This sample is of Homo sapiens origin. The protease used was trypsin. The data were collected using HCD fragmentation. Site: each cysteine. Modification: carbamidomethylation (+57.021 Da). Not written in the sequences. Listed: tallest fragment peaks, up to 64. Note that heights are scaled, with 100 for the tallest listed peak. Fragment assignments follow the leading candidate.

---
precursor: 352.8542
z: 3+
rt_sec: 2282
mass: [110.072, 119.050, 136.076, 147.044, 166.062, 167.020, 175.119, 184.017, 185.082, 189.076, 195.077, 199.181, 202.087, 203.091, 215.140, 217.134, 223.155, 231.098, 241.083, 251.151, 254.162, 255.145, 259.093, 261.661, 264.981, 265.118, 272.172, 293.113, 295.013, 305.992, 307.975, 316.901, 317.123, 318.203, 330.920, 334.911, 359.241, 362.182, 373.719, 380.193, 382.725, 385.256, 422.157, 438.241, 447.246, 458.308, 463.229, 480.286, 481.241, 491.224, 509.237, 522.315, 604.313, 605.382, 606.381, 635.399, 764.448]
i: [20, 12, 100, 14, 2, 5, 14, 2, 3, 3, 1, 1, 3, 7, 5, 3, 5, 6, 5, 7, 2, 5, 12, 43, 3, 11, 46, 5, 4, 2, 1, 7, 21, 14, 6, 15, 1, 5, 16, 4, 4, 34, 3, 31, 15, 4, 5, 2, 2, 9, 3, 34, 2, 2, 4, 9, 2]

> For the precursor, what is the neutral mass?
The expression (m/z − 1.00728) × 3 evaluates to 1055.541 Da.

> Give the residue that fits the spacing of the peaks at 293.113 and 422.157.
Gap: 129.044 | Match: glutamate (E) | Residue mass: 129.043

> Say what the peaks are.
175.119 is y1 +R; 272.172 is y2 +P; 385.256 is y3 +L; 522.315 is y4 +H; 261.661 is y4++; 635.399 is y5 +I; 318.203 is y5++; 764.448 is y6 +E; 382.725 is y6++; 447.246 is y7++ +E; 293.113 is b2 +YE; 422.157 is b3 +E; 254.162 is y2-H2O; 255.145 is y2-NH3; 373.719 is y6-H2O++; 438.241 is y7-H2O++; 265.118 is a2; 223.155 is int(IH-CO); 231.098 is int(EE-CO); 241.083 is int(EE-H2O); 251.151 is int(IH); 259.093 is int(EE); 362.182 is int(EIH-H2O); 380.193 is int(EIH); 509.237 is int(EEIH); 110.072 is immonium H; 136.076 is immonium Y

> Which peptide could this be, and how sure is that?
YEEIHLPR (99%)

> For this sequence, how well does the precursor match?
Theoretical m/z = 352.8539, thus error = +0.7 ppm.

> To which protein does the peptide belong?
Sperm-associated microtubule inner protein 10 (SPMIP10, Q6ZNM6), residues 30 to 37.